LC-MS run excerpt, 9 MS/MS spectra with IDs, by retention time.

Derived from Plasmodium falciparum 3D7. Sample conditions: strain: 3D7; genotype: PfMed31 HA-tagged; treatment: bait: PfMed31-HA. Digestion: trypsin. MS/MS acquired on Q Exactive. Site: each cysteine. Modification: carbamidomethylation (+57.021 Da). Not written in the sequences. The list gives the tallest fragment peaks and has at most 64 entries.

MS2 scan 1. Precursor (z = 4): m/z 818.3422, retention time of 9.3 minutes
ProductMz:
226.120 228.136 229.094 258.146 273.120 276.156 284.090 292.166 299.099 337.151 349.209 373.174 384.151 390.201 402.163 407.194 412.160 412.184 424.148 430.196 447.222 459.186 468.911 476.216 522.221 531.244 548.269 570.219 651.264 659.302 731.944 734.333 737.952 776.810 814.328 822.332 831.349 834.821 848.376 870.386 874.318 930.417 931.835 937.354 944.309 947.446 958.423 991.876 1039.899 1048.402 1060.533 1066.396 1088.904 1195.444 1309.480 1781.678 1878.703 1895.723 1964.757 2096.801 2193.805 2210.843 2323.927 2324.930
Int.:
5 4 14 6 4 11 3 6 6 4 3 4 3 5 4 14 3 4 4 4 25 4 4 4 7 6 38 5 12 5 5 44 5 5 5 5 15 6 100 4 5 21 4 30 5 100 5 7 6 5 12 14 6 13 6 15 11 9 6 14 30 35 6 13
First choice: KYDDENGDEENKDDNNSNNIVNGETGNEK
Certainty: secure
Not ruled out: -
PTMs: none
Precursor mass error: -2.1 ppm
Species: Plasmodium falciparum
Peak labels:
mz,ion
228.136,int NI
229.094,int NN
258.146,y2-H2O
273.120,int TGN
276.156,y2
292.166,b2
373.174,y3-NH3
390.201,y3
402.163,int NGET
407.194,b3
430.196,y4-NH3
447.222,y4
522.221,b4
531.244,y5-NH3
548.269,y5
651.264,b5
659.302,y6-H2O
734.333,y7
776.810,b13++
822.332,b7
831.349,y8-NH3
848.376,y8
930.417,y9-NH3
937.354,b8
947.446,y9
991.876,b17++
1039.899,b18-H2O++
1060.533,y10
1066.396,b9
1195.444,b10
1309.480,b11
1781.678,b15
1878.703,b16-NH3
1895.723,b16
1964.757,b17-H2O
2096.801,b18
2193.805,b19-NH3
2210.843,b19
2323.927,b20
2324.930,b20 M+1

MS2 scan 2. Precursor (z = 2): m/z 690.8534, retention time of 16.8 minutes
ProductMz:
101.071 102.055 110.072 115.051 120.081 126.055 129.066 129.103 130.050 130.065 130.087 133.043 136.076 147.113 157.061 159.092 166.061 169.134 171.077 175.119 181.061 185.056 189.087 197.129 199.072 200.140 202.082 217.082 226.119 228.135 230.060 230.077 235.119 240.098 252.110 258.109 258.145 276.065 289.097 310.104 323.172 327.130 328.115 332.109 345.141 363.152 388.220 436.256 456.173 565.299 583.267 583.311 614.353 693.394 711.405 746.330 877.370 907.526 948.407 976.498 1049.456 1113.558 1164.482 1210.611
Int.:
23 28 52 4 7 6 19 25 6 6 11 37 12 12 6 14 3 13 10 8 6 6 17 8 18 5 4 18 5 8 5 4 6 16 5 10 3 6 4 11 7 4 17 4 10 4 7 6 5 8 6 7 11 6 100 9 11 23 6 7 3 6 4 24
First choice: ESEQPVPPQLEK
Certainty: probable
Not ruled out: -
PTMs: none
Precursor mass error: -0.7 ppm
Species: Plasmodium falciparum
Peak labels:
mz,ion
101.071,Q immonium
102.055,a1
129.103,y1-H2O
130.087,y1-NH3
147.113,y1
189.087,a2
199.072,b2-H2O
217.082,b2
258.145,y2-H2O
323.172,int PPQ
327.130,int SEQ-H2O
328.115,b3-H2O
345.141,int SEQ
436.256,int PPQL
456.173,b4-H2O
565.299,int PPQLE
614.353,y5
693.394,y6-H2O
711.405,y6
907.526,y8
Further peaks fit a co-eluting peptide: SEDTAMYFCTR (2+, m/z 690.78): y1 175.119, b3 332.109, y4 583.267, y5 746.330, y6 877.370, y7 948.407, y8 1049.456, y9 1164.482

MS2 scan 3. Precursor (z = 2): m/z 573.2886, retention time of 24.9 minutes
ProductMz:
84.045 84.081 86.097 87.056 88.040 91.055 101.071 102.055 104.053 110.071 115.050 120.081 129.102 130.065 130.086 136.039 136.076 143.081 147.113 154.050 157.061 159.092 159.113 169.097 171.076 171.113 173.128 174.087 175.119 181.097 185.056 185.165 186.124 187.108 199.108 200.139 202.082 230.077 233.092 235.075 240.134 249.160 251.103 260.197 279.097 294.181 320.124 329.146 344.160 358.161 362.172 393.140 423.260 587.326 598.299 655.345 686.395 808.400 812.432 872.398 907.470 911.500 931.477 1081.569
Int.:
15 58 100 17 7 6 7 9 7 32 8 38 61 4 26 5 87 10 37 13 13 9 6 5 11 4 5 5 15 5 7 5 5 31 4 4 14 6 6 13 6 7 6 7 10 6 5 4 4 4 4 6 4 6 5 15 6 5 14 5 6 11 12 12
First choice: DVGGMVNNAIR
Certainty: secure
Not ruled out: -
PTMs: none
Precursor mass error: -2.8 ppm
Species: Plasmodium falciparum
Peak labels:
mz,ion
86.097,L/I immonium
87.056,N immonium
88.040,a1
104.053,M immonium
175.119,y1
187.108,a2
329.146,b4
587.326,y5
686.395,y6
931.477,y9

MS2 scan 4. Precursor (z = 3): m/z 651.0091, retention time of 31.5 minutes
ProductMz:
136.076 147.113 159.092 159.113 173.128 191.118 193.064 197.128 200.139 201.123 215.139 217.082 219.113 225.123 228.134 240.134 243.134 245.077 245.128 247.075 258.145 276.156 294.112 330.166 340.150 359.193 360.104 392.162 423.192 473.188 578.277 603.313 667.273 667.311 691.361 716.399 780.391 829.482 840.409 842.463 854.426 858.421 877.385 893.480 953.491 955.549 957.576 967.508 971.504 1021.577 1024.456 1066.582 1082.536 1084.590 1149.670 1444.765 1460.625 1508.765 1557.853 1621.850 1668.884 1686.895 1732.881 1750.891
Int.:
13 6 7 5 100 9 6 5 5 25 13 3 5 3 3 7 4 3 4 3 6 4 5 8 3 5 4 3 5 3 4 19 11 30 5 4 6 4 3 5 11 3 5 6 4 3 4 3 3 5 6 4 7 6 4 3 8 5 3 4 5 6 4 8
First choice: SIEIDDEKKLLPFM(+15.99)EK
Certainty: secure
Not ruled out: -
PTMs: oxidation on M14
Precursor mass error: +1.8 ppm
Species: Plasmodium falciparum
Peak labels:
mz,ion
147.113,y1
173.128,a2
201.123,b2
215.139,int IE-CO
217.082,int DE-CO
225.123,int IE-H2O
243.134,int IE
245.077,int DE
245.128,int PF
258.145,y2-H2O
276.156,y2
330.166,b3
359.193,y3-CH4SO
360.104,int DDE
392.162,int PFM(+15.99)
423.192,y3
473.188,int EIDD
603.313,y5-CH4SO
667.311,y5
716.399,y6-CH4SO
780.391,y6
829.482,y7-CH4SO
893.480,y7
957.576,y8-CH4SO
1021.577,y8
1149.670,y9
1444.765,y12-CH4SO
1508.765,y12
1557.853,y13-CH4SO
1621.850,y13
1686.895,y14-CH4SO
1732.881,y14-H2O
1750.891,y14
Further peaks fit a co-eluting peptide: AFDIYLNESTK (2+, m/z 650.83): b2 219.113, y5 578.277, y6 691.361, y7 854.426, y8 967.508, y9 1082.536

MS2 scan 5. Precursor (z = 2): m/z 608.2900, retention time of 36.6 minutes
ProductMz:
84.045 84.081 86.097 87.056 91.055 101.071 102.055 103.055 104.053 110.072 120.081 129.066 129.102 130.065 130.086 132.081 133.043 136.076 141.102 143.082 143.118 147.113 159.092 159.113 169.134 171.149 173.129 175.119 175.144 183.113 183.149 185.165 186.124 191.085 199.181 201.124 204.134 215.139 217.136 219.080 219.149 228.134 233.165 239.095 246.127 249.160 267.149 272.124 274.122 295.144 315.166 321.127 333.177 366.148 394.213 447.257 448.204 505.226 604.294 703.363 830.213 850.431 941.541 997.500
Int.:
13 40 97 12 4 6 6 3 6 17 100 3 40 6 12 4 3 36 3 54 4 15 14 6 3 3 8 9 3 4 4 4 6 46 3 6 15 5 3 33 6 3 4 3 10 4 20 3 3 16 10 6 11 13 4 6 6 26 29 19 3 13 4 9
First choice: SMFFVVGDEGK
Certainty: secure
Not ruled out: -
PTMs: none
Precursor mass error: +1.1 ppm
Species: Plasmodium falciparum
Peak labels:
mz,ion
84.045,E-H2O immonium
84.081,K-NH3 immonium
102.055,E immonium
104.053,M immonium
120.081,F immonium
129.102,y1-H2O
130.086,y1-NH3
147.113,y1
186.124,y2-H2O
191.085,a2
204.134,y2
219.080,b2
267.149,int FF-CO
272.124,int VGD
295.144,int FF
315.166,y3-H2O
333.177,y3
366.148,b3
394.213,int FFV
448.204,y4
505.226,y5
604.294,y6
703.363,y7
850.431,y8
997.500,y9

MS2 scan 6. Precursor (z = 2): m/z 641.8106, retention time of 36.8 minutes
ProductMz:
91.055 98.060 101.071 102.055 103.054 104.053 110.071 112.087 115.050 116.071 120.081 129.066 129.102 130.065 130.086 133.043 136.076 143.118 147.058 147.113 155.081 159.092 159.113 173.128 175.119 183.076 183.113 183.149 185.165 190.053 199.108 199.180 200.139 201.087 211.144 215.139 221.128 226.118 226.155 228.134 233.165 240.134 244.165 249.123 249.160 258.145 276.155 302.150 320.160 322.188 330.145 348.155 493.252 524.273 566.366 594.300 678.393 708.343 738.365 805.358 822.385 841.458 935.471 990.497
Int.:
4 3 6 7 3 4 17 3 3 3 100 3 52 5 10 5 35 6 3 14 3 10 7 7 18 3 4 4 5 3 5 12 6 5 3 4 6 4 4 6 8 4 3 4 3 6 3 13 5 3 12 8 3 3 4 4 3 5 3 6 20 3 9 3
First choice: (+42.01)-GTFINNTGNFR
Certainty: secure
Not ruled out: -
PTMs: acetylation on the N-terminus
Precursor mass error: -2.8 ppm
Species: Plasmodium falciparum
Peak labels:
mz,ion
112.087,R-NH3 immonium
120.081,F immonium
175.119,y1
183.076,b2-H2O
201.087,b2
320.160,a3
322.188,y2
330.145,b3-H2O
348.155,b3
493.252,y4
594.300,y5
708.343,y6
805.358,y7-NH3
822.385,y7
935.471,y8

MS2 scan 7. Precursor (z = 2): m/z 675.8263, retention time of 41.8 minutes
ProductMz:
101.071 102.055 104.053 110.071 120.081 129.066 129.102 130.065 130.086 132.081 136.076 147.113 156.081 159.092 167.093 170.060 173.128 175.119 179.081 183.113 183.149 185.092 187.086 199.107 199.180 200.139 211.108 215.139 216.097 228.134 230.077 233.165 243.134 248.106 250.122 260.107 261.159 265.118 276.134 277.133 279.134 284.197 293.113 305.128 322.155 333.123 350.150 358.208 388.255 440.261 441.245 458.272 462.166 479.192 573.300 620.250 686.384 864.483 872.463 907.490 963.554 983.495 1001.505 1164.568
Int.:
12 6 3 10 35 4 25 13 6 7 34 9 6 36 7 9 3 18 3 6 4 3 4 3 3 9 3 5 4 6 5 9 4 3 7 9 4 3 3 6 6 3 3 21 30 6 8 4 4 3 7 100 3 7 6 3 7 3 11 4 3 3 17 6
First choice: WYEWLDPSVR
Certainty: secure
Not ruled out: -
PTMs: none
Precursor mass error: -1.8 ppm
Species: Plasmodium falciparum
Peak labels:
mz,ion
102.055,E immonium
136.076,Y immonium
159.092,W immonium
175.119,y1
185.092,int PS
265.118,int YE-CO
293.113,int YE
322.155,a2
350.150,b2
440.261,y4-H2O
441.245,y4-NH3
458.272,y4
479.192,b3
573.300,y5
686.384,y6
872.463,y7
983.495,y8-H2O
1001.505,y8
1164.568,y9

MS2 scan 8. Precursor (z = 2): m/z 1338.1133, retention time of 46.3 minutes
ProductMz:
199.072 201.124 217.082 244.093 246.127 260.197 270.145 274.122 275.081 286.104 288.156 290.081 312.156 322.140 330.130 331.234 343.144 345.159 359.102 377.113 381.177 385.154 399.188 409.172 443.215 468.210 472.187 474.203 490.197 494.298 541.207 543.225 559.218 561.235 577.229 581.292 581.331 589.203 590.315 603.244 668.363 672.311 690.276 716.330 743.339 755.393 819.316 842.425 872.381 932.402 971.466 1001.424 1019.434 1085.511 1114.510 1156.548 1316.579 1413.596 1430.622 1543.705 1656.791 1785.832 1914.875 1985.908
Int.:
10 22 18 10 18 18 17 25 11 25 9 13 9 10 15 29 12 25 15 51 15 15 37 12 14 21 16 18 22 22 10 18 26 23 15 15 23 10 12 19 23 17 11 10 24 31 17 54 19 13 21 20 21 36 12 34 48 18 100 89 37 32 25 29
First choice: SISECLAEEIINCANESSSSYAIK
Certainty: secure
Not ruled out: -
PTMs: only the fixed ones
Precursor mass error: +0.7 ppm
Species: Plasmodium falciparum
Peak labels:
mz,ion
199.072,int SE-H2O
201.124,b2
217.082,int SE
244.093,int NE
246.127,int CL-CO
260.197,y2
270.145,b3-H2O
274.122,int CL
275.081,int NC
288.156,b3
290.081,int EC
322.140,int SYA
330.130,int AEE
331.234,y3
345.159,int CLA
359.102,int SEC-H2O
377.113,int SEC
399.188,b4-H2O
409.172,int SSYA
443.215,int LAEE
474.203,int ECLA
490.197,int ISEC
494.298,y4
559.218,b5-H2O
577.229,b5
581.331,y5
668.363,y6
743.339,b7-H2O
755.393,y7
842.425,y8
872.381,b8-H2O
971.466,y9
1001.424,b9-H2O
1019.434,b9
1085.511,y10
1114.510,b10-H2O
1156.548,y11
1316.579,y12
1413.596,y13-NH3
1430.622,y13
1543.705,y14
1656.791,y15
1785.832,y16
1914.875,y17
1985.908,y18

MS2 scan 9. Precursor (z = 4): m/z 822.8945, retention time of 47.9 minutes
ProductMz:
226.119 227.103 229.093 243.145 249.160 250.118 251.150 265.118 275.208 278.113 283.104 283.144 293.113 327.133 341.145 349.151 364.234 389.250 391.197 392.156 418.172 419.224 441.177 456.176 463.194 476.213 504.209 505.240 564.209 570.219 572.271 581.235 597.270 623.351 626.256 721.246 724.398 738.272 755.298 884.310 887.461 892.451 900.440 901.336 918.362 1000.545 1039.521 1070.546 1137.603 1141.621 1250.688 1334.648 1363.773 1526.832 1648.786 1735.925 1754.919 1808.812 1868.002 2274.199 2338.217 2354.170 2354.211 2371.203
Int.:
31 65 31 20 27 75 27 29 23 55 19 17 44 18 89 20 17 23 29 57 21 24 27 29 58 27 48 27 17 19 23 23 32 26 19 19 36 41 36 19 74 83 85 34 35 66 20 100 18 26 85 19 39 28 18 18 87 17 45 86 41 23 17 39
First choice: NANYYEYPENYINNYILHLYTSFNKK
Certainty: secure
Not ruled out: -
PTMs: none
Precursor mass error: -2.3 ppm
Species: Plasmodium falciparum
Peak labels:
mz,ion
275.208,y2
283.104,b3-NH3
341.145,int PEN
349.151,int ANY
364.234,int ILH
389.250,y3
391.197,int NYI
392.156,int NNY
441.177,int NYY
456.176,int YYE
463.194,b4
504.209,int YPEN
505.240,int NYIN
570.219,int NYYE
623.351,y5
626.256,b5
724.398,y6
738.272,b6-NH3
755.298,b6
887.461,y7
901.336,b7-NH3
918.362,b7
1000.545,y8
1137.603,y9
1250.688,y10
1363.773,y11
1526.832,y12
1754.919,y14
1868.002,y15
2354.170,y19-NH3
2371.203,y19